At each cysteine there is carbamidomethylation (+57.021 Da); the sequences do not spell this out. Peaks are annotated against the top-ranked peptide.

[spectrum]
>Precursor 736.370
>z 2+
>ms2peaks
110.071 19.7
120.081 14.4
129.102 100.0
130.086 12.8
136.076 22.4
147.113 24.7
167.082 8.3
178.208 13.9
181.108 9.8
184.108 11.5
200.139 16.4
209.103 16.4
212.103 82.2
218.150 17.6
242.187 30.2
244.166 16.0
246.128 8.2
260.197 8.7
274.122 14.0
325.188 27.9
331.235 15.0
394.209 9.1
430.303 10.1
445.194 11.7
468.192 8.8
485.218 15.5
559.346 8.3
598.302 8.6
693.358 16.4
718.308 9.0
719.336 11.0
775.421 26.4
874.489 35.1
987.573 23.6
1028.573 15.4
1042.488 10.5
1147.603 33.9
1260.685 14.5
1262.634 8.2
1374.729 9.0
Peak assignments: -
Proposed peptides: unknown
Neutral mass: 1470.725 Da

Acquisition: The analysed material came from Borreliella burgdorferi. Sample details: run type: fraction series; strain: B31-5A4; extract: total proteome, high pH reversed-phase fractionation; fraction: fraction 1.